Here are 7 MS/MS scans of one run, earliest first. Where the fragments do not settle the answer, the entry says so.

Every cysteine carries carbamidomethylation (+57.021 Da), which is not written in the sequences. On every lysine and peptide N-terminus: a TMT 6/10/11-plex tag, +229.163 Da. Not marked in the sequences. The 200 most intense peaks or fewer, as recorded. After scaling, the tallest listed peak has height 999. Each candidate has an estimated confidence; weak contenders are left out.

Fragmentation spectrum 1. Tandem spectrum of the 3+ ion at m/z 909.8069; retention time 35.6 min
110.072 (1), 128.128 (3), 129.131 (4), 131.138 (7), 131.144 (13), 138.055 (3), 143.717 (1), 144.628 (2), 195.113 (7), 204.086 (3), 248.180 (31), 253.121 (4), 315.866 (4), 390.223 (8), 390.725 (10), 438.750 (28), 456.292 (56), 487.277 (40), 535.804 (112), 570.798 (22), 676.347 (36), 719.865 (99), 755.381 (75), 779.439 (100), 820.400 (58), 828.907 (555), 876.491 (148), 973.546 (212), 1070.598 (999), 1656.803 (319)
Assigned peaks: b12 at 1656.803, y15-NH3^2+ at 828.907, tag reporter at 128.128, tag reporter at 129.131, tag reporter at 131.138, tag reporter at 131.144
ID: VYM[+15.9949]QSQANQITFGQPGLDIQSR at M+1
Confidence in the match: 45%
Observed mass: 2726.399 Da (M+1 peak)

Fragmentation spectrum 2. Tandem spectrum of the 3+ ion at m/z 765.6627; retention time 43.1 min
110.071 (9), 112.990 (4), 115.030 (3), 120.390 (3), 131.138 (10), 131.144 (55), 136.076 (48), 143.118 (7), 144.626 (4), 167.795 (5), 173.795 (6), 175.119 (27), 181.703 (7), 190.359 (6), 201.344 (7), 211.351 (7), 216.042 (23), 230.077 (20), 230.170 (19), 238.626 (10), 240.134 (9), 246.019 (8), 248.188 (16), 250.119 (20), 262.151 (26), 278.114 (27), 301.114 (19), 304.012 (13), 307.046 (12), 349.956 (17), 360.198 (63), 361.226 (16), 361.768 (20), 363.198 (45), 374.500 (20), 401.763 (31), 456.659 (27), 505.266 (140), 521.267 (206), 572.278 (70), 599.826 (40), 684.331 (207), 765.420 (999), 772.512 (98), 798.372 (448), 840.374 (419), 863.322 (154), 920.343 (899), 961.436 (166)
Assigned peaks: y1 at 175.119, y2 at 262.151, y3 at 363.198, y5 at 521.267, y6 at 684.331, y7 at 798.372, y8 at 961.436, b3 at 505.266, b5 at 863.322, b6 at 920.343, int(DN) at 230.077, int(NY-CO) at 250.119, int(NY) at 278.114, int(ADN) at 301.114, imm Y at 136.076, imm Y(ph) at 216.042, cleaved tag at 230.170, tag reporter at 131.138, tag reporter at 131.144
ID: GSMY[+79.9663]DGLADNYNYGTTSR at M+1
Confidence in the match: 98%
Calculated monoisotopic mass: 2292.9561 Da; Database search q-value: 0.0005; Observed mass: 2293.966 Da (M+1 peak)

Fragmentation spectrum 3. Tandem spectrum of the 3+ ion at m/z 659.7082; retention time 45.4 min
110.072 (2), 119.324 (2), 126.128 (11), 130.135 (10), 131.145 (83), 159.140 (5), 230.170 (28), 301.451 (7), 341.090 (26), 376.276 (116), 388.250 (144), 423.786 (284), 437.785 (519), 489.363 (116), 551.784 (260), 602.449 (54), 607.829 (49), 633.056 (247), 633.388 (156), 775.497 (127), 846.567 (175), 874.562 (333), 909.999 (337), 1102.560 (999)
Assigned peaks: y1 at 376.276, y2 at 489.363, y3 at 602.449, y6 at 1102.560, y6^2+ at 551.784, b3 at 775.497, b3^2+ at 388.250, b4 at 874.562, b4^2+ at 437.785, b6^2+ at 607.829, a4 at 846.567, int(PY[+79.9663]) at 341.090, cleaved tag at 230.170, tag reporter at 126.128, tag reporter at 130.135, tag reporter at 131.145
ID: KMGVPY[+79.9663]CIIK at M+1
Confidence in the match: 99%
Calculated monoisotopic mass: 1975.1008 Da; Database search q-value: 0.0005; Observed mass: 1976.103 Da (M+1 peak)

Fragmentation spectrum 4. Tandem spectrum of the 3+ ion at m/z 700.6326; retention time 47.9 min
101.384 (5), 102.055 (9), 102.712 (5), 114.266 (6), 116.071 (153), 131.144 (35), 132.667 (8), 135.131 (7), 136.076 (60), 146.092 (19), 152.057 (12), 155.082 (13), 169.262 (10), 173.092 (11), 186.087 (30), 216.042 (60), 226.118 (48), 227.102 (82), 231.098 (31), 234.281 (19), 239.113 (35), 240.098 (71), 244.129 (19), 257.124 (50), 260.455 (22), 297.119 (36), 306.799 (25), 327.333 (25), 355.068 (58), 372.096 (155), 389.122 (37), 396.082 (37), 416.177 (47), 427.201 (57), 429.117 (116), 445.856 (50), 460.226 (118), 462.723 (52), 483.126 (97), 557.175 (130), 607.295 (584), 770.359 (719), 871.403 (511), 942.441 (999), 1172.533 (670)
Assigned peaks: y1 at 116.071, y2 at 244.129, b2 at 460.226, b3 at 607.295, b4 at 770.359, b5 at 871.403, b6 at 942.441, b8 at 1172.533, y2-H2O at 226.118, y2-NH3 at 227.102, int(TA-H2O) at 155.082, int(TA) at 173.092, int(GQ) at 186.087, int(TE) at 231.098, int(QQ) at 257.124, int(QY[+79.9663]) at 372.096, int(TEGQ) at 416.177, int(GQY[+79.9663]) at 429.117, int(GQY[+79.9663]Q) at 557.175, imm E at 102.055, imm Y at 136.076, imm Y(ph) at 216.042, tag reporter at 131.144
ID: DDFYTATEGQY[+79.9663]QQQP
Confidence in the match: 98%
Calculated monoisotopic mass: 2098.8724 Da; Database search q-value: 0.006; Observed mass: 2098.876 Da

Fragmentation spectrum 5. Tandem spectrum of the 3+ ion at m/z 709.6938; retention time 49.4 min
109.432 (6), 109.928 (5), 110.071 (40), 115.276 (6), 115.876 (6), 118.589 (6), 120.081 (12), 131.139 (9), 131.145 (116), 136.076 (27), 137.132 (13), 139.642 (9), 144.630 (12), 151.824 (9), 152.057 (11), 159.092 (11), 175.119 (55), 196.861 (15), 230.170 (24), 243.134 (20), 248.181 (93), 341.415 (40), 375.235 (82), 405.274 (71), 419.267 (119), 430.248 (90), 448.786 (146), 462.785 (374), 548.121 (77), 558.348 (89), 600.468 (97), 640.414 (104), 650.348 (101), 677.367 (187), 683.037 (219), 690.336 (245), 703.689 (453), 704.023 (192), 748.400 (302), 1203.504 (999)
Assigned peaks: y1 at 175.119, y3 at 375.235, y6 at 748.400, y9 at 1203.504, b3^2+ at 419.267, b4^2+ at 462.785, b7^2+ at 690.336, parent-H2O^3+ at 703.689, int(LE) at 243.134, imm Y at 136.076, cleaved tag at 230.170, tag reporter at 131.139, tag reporter at 131.145, parent-H2O^3+ M+1 at 704.023
ID: KSYSPY[+79.9663]DMLESIR
Confidence in the match: 70%
Observed mass: 2126.060 Da

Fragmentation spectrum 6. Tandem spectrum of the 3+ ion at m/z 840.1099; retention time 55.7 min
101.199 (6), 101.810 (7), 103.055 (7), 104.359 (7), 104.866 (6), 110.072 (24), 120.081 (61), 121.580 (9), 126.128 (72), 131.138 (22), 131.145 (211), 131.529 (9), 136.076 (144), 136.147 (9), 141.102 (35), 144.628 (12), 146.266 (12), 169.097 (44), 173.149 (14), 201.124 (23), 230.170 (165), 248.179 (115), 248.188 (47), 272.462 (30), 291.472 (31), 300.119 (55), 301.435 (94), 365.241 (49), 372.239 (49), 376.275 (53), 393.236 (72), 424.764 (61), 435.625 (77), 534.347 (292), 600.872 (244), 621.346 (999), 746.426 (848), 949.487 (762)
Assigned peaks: y1 at 376.275, y3 at 534.347, y5 at 746.426, b1 at 393.236, b3 at 621.346, a1 at 365.241, imm Y at 136.076, cleaved tag at 230.170, tag reporter at 126.128, tag reporter at 131.138, tag reporter at 131.145
ID: YLDPEY[+79.9663]IDRIAIPDASK at M+1
Confidence in the match: 85%
Calculated monoisotopic mass: 2516.2970 Da; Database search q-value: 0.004; Observed mass: 2517.308 Da (M+1 peak)

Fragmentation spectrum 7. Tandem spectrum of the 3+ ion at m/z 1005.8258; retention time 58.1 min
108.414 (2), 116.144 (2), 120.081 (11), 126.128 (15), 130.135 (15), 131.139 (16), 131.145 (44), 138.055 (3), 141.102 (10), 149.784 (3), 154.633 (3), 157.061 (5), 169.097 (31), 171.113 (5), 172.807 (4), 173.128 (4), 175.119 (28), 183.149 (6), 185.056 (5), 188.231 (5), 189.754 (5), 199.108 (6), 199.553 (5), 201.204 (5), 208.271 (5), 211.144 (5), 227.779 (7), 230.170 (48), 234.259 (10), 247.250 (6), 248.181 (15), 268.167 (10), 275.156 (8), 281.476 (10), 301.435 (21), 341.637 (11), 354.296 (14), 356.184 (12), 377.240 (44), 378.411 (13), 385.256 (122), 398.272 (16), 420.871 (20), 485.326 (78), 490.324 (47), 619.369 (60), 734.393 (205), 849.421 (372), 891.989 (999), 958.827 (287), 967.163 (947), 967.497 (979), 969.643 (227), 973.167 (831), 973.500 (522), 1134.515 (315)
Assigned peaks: y1 at 175.119, y3 at 385.256, y7 at 969.643, y7^2+ at 485.326, y14^2+ at 891.989, b1 at 377.240, b2 at 490.324, b3 at 619.369, b4 at 734.393, b5 at 849.421, b8-H3PO4 at 1134.515, int(LG) at 171.113, int(IP-CO) at 183.149, int(PT) at 199.108, int(IP) at 211.144, imm F at 120.081, cleaved tag at 230.170, tag reporter at 126.128, tag reporter at 130.135, tag reporter at 131.139, tag reporter at 131.145
ID: FLEDDTS[+79.9663]DPTY[+79.9663]TSALGGKIPIR at M+1
Confidence in the match: 50%
Lower-ranked matches: FLEDDT[+79.9663]SDPTY[+79.9663]TSALGGKIPIR at M+1 (confidence 20%)
Observed mass: 3014.456 Da (M+1 peak)

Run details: The sample material stems from Homo sapiens. The study asks how KRAS G12C mutant lung cancer cell lines adapt their signaling after short-term treatment with the covalent KRAS G12C inhibitor ARS-1620. Phosphotyrosine peptides from untreated and treated cell lines were enriched, TMT-multiplexed and profiled to compare signaling between epithelial and mesenchymal subtypes. The sample: material: KRAS G12C lung cancer cell lines; genotype: KRAS G12C; extract: phosphotyrosine peptide enrichment (anti-pY-1000 and IMAC). For digestion, trypsin was used. Measured on Q Exactive.